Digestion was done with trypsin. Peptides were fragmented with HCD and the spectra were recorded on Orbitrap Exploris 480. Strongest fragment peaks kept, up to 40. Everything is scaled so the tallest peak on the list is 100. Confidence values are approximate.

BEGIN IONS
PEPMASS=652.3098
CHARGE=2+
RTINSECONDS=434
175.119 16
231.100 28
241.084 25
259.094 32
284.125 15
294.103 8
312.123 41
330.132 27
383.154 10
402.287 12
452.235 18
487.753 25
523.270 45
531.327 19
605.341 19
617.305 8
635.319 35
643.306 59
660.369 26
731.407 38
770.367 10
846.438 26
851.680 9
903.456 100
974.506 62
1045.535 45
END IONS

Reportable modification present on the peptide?
No, nothing to report.

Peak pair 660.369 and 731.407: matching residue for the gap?
The spacing of 71.038 matches alanine (A), whose residue mass is 71.037.

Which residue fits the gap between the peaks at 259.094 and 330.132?
gap=71.038; residue=alanine (A); residue mass=71.037

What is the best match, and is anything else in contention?
EEAAGDAEEKVR
Confidence: probable
Runners-up: none

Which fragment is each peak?
175.119 [y1]; 402.287 [y3]; 531.327 [y4]; 660.369 [y5]; 731.407 [y6]; 846.438 [y7]; 903.456 [y8]; 452.235 [y8^2+]; 974.506 [y9]; 487.753 [y9^2+]; 1045.535 [y10]; 523.270 [y10^2+]; 259.094 [b2]; 330.132 [b3]; 241.084 [b2-H2O]; 312.123 [b3-H2O]; 383.154 [b4-H2O]; 231.100 [a2]; 643.306 [prec-H2O^2+]

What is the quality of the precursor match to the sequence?
Referenced to the computed m/z of 652.3099, the error is -0.1 ppm.

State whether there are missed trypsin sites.
Cleavage did not occur after K10; the total is 1.

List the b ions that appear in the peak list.
b2 and b3.

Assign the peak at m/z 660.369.
Peak m/z 660.369 -> y5: the last 5 residues (EEKVR), charge 1+.